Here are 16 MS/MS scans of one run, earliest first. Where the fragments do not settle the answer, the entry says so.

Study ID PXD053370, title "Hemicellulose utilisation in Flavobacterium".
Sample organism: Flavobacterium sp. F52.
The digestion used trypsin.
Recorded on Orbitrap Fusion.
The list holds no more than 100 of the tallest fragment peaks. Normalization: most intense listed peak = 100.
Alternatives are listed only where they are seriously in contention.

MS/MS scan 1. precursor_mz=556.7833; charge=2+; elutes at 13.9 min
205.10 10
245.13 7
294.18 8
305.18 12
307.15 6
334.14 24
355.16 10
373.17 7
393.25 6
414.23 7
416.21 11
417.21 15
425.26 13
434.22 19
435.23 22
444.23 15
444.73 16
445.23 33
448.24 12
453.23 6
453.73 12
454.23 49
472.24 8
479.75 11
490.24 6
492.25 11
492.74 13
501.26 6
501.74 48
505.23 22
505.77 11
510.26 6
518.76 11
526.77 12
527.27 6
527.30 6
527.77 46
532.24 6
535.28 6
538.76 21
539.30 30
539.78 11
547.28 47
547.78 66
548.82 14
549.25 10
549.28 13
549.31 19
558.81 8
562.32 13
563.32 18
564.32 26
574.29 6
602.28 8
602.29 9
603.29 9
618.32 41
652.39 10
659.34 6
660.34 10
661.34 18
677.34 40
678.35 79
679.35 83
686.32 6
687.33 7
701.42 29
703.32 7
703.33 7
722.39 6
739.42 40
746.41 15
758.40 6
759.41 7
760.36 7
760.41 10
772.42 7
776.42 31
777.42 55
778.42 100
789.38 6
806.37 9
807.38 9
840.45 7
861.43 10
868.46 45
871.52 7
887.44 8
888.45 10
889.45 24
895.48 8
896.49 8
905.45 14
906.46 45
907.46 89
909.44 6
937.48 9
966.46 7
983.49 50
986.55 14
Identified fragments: nothing assigned
Match: unidentified
Seems to contain ions of: GFEVDKETGK [z=2] - 205.10 -> b(2), 305.18 -> y(3), 334.14 -> b(3), 434.22 -> y(4), 562.32 -> y(5), 677.34 -> y(6), 776.42 -> y(7), 905.45 -> y(8)

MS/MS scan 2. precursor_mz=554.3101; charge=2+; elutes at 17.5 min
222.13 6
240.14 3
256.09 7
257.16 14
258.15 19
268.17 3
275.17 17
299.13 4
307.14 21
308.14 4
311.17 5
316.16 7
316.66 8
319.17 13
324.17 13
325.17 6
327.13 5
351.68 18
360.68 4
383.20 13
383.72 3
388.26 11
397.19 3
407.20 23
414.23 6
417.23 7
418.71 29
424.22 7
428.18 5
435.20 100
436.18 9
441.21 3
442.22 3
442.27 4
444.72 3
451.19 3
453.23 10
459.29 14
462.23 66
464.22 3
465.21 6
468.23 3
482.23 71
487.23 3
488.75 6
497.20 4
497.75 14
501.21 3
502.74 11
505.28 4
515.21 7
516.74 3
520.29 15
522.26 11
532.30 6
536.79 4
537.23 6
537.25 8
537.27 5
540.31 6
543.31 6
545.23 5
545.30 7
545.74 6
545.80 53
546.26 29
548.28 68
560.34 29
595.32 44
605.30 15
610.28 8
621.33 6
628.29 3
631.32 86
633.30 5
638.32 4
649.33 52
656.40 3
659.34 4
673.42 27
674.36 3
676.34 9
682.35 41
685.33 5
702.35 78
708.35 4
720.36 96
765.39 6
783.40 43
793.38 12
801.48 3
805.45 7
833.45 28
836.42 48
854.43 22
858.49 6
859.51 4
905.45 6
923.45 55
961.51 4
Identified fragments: nothing assigned
Match: unassigned

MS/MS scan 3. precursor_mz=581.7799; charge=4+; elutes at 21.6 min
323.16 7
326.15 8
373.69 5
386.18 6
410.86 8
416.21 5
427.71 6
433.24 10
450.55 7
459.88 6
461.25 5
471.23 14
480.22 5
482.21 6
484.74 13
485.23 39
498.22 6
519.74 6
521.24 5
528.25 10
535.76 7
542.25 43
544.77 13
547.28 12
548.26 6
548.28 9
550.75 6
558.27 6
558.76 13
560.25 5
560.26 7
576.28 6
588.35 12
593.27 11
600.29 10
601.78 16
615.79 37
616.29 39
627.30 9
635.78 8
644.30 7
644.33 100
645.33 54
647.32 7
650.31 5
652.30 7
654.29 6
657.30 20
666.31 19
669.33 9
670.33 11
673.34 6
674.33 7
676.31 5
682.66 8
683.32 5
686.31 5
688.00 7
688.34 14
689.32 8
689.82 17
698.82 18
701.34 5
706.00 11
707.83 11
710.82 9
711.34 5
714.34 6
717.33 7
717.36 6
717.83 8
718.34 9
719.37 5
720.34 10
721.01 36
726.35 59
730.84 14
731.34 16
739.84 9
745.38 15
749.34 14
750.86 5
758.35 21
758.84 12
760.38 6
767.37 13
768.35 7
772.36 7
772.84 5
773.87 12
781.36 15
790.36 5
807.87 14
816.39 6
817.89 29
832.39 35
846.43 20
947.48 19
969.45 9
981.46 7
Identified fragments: nothing assigned
Match: no peptide assigned

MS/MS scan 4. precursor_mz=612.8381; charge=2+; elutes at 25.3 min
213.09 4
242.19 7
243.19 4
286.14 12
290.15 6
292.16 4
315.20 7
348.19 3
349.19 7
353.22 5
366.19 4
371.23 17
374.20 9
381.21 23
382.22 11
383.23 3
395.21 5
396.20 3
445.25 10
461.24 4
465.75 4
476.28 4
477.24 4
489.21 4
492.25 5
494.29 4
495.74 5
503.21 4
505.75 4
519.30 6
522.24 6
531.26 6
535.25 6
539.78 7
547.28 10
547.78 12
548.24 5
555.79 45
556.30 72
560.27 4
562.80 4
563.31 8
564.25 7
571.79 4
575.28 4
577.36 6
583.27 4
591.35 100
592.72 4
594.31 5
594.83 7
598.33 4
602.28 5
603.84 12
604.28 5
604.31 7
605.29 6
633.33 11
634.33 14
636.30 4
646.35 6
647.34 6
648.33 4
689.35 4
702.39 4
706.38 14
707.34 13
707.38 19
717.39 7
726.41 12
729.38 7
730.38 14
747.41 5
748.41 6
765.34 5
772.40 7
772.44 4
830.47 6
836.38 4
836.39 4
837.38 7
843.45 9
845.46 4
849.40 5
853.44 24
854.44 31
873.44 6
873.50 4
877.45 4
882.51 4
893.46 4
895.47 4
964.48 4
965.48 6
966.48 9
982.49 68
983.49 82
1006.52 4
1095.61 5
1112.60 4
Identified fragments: nothing assigned
Match: unassigned
Seems to contain ions of: LKEFDPIYAK [z=2] - 371.23 -> b(3), 494.29 -> y(4), 591.35 -> y(5), 633.33 -> b(5), 706.38 -> y(6), 730.38 -> b(6), 853.44 -> y(7), 982.49 -> y(8)

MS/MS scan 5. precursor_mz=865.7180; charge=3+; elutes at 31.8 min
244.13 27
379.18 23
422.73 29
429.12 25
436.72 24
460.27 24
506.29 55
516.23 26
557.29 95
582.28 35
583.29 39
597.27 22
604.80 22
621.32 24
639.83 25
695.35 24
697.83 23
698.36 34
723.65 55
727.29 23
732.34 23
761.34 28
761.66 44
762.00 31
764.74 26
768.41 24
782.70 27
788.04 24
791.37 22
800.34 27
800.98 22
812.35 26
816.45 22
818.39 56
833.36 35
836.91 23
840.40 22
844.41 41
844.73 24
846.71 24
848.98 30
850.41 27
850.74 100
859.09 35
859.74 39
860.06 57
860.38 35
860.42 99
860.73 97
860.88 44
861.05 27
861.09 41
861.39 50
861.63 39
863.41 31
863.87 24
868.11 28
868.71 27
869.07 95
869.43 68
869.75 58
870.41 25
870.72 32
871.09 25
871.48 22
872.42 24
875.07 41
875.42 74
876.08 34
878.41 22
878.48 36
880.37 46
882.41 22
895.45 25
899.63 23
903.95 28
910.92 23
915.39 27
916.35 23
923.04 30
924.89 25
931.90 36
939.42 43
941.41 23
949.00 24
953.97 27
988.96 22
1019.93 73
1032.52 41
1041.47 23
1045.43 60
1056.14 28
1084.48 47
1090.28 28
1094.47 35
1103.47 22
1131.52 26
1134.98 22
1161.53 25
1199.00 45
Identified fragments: nothing assigned
Match: unassigned

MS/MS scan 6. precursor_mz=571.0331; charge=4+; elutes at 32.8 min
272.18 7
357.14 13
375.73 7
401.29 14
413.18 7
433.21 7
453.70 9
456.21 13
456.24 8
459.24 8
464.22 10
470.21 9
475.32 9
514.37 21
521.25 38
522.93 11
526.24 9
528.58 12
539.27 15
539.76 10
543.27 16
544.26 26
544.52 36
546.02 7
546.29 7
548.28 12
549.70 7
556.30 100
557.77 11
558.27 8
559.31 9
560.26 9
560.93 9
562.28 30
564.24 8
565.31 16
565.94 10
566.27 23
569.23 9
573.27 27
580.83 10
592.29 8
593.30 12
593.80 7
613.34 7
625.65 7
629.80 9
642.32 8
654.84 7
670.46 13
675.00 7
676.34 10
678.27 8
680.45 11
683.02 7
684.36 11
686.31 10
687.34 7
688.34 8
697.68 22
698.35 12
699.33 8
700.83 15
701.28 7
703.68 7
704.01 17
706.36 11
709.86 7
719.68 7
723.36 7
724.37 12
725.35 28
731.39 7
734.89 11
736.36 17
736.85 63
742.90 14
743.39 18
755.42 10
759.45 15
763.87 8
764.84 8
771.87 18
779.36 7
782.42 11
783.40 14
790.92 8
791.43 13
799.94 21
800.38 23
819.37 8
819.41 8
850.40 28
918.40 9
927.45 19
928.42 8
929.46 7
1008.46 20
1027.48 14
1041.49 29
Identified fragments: nothing assigned
Match: unknown

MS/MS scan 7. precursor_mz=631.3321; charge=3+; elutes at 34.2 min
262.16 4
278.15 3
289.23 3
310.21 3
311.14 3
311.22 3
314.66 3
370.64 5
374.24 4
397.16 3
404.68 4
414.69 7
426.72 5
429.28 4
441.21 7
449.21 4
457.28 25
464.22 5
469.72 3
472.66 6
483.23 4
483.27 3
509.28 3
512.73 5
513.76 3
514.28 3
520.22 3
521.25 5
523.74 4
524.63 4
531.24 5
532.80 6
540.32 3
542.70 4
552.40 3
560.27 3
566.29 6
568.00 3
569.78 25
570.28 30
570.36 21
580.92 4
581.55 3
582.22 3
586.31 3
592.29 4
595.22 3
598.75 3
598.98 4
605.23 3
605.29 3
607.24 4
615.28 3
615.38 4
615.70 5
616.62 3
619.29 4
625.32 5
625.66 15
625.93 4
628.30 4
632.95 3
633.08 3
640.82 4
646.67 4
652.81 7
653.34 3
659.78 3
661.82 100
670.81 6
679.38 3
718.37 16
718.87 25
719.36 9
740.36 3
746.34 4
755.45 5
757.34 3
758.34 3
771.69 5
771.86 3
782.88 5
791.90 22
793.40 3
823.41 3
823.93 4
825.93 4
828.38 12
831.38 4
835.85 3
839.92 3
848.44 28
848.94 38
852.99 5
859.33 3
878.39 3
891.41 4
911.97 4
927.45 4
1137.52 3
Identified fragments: nothing assigned
Match: no reliable match

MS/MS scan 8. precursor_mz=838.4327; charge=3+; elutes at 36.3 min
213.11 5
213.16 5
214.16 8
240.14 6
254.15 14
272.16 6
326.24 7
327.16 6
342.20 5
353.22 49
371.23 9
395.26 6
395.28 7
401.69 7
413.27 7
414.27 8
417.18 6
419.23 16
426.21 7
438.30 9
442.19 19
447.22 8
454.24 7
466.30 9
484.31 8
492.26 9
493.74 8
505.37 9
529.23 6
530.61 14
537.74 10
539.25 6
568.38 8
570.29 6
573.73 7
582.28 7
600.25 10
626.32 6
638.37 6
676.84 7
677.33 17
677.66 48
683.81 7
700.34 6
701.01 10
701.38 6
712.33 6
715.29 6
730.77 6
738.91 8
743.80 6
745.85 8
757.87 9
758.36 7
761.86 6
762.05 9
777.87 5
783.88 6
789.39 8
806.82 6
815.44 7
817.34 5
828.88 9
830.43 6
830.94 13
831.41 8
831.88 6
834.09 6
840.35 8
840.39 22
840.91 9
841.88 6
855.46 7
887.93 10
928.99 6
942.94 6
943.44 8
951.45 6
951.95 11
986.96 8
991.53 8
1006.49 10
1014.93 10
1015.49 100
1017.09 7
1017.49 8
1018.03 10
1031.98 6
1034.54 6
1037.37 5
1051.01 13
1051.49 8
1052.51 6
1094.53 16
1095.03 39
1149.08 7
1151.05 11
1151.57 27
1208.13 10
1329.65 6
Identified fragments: nothing assigned
Match: unassigned

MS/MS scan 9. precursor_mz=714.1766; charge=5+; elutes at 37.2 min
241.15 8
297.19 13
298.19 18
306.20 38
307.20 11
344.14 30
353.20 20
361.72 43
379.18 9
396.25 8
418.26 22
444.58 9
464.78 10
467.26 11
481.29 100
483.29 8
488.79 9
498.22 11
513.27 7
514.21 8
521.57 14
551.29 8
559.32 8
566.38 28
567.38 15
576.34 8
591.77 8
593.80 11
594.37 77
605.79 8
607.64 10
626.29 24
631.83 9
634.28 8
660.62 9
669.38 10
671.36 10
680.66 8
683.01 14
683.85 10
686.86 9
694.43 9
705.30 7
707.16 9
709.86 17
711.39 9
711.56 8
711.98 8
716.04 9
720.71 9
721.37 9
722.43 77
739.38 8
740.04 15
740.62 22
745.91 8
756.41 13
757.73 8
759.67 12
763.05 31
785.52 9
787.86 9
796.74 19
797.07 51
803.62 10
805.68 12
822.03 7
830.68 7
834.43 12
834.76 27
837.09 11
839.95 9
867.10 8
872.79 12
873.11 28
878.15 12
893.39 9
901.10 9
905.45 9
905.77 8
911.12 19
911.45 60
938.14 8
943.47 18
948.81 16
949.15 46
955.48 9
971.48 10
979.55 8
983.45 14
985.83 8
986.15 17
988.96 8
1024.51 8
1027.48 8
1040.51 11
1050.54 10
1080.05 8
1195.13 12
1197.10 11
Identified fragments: nothing assigned
Match: no reliable match

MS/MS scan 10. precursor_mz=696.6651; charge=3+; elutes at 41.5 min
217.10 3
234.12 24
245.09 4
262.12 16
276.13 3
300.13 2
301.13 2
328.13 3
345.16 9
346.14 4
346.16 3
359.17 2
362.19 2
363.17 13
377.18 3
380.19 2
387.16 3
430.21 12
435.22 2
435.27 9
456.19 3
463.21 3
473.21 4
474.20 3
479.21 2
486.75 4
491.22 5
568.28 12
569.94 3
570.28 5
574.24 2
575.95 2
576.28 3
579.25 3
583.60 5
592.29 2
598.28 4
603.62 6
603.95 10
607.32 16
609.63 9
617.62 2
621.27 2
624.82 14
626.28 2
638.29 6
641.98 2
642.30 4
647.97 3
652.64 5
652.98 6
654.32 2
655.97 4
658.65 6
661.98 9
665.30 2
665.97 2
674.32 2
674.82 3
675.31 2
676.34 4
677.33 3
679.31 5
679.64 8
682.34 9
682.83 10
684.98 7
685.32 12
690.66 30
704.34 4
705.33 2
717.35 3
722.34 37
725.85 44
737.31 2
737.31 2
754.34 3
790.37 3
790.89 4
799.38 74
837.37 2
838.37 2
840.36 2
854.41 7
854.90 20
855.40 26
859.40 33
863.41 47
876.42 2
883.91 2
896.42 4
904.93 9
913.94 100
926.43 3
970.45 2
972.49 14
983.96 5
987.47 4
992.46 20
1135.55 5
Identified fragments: nothing assigned
Match: none found

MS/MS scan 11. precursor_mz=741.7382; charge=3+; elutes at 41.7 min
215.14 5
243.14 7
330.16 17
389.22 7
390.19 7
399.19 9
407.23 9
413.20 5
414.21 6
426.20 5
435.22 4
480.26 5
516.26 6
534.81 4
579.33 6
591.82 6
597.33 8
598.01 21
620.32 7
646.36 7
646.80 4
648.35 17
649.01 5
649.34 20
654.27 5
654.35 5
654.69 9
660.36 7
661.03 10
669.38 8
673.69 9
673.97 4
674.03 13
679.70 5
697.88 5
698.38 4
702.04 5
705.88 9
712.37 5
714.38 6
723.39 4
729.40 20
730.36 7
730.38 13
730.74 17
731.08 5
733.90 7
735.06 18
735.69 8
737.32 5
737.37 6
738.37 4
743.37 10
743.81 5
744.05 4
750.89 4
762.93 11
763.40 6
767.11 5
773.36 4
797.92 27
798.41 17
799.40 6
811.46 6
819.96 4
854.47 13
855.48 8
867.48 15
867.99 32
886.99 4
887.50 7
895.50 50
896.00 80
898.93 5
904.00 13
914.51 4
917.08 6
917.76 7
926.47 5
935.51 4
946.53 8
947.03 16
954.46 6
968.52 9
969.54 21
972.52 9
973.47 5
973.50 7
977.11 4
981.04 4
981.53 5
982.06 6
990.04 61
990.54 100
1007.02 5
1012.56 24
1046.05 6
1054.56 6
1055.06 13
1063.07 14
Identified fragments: 648.35 -> y(12)(2+), 697.88 -> y(13)(2+) +V, 797.92 -> y(15)(2+) +EA, 854.47 -> y(16)(2+) +L, 904.00 -> y(17)(2+) +V, 968.52 -> y(18)(2+) +E, 679.70 -> y(19)(3+) +T, 516.26 -> b(5), 399.19 -> b(4)-H2O, 973.50 -> b(19)-H2O(2+)
Match: VSTEVLEAVLDQHSGVEGILK
Match confidence: good
Other candidates: none found
Share of listed intensity explained: 10% | Residues the ladder does not order: V1-S2, E7-A8, L10-K21

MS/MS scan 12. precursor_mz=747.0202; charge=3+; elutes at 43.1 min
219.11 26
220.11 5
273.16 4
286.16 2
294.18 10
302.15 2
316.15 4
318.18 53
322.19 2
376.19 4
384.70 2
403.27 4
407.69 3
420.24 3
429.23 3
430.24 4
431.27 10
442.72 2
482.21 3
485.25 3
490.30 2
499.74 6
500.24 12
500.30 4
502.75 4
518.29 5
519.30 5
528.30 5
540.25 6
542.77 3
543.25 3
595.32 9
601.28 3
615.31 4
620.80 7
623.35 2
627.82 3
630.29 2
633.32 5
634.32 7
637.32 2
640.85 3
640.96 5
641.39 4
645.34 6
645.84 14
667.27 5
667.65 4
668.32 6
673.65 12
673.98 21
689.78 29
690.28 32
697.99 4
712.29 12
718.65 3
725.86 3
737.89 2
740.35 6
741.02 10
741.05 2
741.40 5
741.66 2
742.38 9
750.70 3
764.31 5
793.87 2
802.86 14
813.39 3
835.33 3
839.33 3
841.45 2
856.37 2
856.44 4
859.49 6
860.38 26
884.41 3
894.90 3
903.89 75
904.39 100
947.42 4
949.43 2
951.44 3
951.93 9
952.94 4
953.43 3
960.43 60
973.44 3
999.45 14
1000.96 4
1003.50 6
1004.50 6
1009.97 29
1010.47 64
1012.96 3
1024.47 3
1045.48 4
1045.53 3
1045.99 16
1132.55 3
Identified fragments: nothing assigned
Match: not identified
Seems to contain ions of: FAVLSDILGDEDHLGDMDFK [z=3] - 219.11 -> b(2), 294.18 -> y(2), 318.18 -> b(3), 431.27 -> b(4), 540.25 -> y(4), 633.32 -> b(6), 712.29 -> y(6), 859.49 -> b(8)

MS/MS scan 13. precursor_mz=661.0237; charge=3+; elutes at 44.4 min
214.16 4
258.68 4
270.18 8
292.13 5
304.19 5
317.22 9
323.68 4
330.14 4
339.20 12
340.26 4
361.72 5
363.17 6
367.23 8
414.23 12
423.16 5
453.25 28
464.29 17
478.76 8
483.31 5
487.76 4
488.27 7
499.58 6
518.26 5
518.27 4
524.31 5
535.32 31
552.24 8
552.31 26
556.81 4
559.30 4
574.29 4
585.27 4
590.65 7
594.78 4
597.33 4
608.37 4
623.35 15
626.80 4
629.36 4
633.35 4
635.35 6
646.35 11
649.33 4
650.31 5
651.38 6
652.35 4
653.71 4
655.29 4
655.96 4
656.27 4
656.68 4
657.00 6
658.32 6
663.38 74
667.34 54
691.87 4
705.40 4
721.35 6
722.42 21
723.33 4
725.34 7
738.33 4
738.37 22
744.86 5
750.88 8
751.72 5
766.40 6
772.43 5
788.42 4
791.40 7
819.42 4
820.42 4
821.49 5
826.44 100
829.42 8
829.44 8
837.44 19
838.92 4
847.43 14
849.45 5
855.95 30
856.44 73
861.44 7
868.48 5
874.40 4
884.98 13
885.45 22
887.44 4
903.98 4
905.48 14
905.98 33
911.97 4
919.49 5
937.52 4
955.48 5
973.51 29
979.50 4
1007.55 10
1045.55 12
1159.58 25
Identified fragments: nothing assigned
Match: unassigned
Seems to contain ions of: AVVPIQNVDAFYQAFGIK [z=3] - 270.18 -> b(3), 317.22 -> y(3), 367.23 -> b(4), 464.29 -> y(4), 535.32 -> y(5), 663.38 -> y(6), 722.42 -> b(7), 826.44 -> y(7), 973.51 -> y(8), 1007.55 -> b(10), 1159.58 -> y(10)

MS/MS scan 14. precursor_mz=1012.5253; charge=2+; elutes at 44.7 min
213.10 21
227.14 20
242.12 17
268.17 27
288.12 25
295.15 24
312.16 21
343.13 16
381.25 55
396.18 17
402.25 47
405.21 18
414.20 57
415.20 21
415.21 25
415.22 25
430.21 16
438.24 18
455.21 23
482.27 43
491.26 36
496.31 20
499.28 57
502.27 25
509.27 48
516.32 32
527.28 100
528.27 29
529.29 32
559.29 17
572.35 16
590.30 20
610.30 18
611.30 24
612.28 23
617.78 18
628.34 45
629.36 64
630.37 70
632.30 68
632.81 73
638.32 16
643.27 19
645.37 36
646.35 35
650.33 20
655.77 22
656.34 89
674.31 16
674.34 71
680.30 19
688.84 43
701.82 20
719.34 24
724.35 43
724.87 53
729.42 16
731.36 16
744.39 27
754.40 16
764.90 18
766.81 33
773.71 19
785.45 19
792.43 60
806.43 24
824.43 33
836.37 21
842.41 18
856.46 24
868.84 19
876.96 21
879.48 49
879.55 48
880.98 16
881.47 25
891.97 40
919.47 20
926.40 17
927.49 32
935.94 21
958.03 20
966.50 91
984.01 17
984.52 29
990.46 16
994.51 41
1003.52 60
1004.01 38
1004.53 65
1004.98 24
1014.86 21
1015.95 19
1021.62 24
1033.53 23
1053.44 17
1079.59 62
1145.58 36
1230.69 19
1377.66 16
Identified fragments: nothing assigned
Match: no confident match

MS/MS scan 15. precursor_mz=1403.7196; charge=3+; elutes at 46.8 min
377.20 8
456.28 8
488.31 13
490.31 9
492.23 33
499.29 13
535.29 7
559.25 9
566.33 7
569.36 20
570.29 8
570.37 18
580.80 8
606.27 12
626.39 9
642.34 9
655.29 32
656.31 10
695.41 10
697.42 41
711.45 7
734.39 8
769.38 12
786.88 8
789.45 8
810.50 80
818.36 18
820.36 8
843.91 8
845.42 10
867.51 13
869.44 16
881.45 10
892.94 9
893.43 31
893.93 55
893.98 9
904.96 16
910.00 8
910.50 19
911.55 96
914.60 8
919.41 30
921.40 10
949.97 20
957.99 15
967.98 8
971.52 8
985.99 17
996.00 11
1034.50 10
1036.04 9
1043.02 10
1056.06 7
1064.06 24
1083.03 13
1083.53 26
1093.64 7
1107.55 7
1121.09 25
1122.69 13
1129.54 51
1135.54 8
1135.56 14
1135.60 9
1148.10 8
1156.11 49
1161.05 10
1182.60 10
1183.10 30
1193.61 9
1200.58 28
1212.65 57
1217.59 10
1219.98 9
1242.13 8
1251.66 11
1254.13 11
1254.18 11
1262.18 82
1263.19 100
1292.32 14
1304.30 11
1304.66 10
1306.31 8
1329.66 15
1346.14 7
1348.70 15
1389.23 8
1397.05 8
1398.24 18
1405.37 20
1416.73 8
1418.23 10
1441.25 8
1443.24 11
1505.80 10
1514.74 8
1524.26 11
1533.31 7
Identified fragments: nothing assigned
Match: unknown

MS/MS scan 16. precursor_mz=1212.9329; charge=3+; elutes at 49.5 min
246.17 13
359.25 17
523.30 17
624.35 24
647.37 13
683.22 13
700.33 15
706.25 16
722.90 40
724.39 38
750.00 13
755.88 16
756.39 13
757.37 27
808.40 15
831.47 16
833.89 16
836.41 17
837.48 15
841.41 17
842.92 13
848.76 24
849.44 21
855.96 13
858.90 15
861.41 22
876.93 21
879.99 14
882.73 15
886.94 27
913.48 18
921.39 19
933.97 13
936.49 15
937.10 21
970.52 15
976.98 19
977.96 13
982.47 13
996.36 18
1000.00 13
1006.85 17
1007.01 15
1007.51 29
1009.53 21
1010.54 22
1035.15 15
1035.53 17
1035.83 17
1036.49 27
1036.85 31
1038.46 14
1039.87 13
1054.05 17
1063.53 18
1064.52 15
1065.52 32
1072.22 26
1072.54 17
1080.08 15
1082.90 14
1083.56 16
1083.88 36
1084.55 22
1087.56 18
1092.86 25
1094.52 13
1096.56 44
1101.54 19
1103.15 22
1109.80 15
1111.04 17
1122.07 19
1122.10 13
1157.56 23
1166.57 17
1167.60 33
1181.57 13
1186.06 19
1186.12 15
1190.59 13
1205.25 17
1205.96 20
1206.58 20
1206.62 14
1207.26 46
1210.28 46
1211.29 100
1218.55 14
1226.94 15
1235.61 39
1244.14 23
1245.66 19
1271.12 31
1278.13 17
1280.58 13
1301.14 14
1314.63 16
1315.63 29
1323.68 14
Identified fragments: nothing assigned
Match: unidentified